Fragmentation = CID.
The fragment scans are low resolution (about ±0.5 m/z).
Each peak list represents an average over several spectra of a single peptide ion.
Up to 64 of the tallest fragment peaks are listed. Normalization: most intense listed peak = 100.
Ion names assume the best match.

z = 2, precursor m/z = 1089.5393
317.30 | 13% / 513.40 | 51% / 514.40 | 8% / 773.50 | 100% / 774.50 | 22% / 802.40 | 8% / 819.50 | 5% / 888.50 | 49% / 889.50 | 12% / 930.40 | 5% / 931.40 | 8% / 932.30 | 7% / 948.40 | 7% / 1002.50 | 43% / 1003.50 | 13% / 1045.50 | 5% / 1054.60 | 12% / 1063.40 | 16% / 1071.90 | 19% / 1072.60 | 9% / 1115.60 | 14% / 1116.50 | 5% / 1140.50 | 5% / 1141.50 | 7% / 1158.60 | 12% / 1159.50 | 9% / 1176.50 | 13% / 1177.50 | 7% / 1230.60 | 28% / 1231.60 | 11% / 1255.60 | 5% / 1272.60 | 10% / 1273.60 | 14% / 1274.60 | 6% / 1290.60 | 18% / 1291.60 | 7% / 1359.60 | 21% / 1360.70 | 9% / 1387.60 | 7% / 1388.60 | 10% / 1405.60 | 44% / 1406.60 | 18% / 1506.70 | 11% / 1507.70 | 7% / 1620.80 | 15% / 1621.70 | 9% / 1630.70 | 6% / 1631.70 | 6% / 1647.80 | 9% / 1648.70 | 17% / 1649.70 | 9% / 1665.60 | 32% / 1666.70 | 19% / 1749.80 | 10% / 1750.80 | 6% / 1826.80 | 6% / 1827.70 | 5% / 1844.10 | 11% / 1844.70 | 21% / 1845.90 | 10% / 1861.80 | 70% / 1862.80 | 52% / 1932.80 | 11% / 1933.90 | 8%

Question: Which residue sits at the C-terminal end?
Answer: Residue: arginine (R).

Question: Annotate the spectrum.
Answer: 317.30 y3, 513.40 y5, 773.50 y7, 888.50 y8, 1002.50 y9, 1115.60 y10, 1230.60 y11, 1359.60 y12, 1506.70 y13, 1620.80 y14, 1749.80 y15, 819.50 b7, 948.40 b8, 1063.40 b9, 1176.50 b10, 1290.60 b11, 1405.60 b12, 1665.60 b14, 1861.80 b16, 1932.80 b17, 802.40 b7-NH3, 930.40 b8-H2O, 931.40 b8-NH3, 1045.50 b9-H2O, 1158.60 b10-H2O, 1272.60 b11-H2O, 1273.60 b11-NH3, 1387.60 b12-H2O, 1388.60 b12-NH3, 1647.80 b14-H2O, 1648.70 b14-NH3, 1844.70 b16-NH3 or y16-H2O, 514.40 y5 iso1, 774.50 y7 iso1, 889.50 y8 iso1, 1003.50 y9 iso1, 1116.50 y10 iso1, 1177.50 b10 iso1, 1231.60 y11 iso1, 1274.60 b11-NH3 iso1, 1291.60 b11 iso1, 1360.70 y12 iso1, 1406.60 b12 iso1, 1507.70 y13 iso1, 1621.70 y14 iso1, 1649.70 b14-NH3 iso1, 1666.70 b14 iso1, 1750.80 y15 iso1, 1933.90 b17 iso1

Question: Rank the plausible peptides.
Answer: TTLIENFEDLNDPYPVAAR
How sure: 0.99
Alternatives: -

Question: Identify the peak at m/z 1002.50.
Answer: The ion y9 gives the peak at m/z 1002.50; it corresponds to the last 9 residues (NDPYPVAAR), charge 1+.

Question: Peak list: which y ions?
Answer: y3, y5, y7, y8, y9, y10, y11, y12, y13, y14 and y15.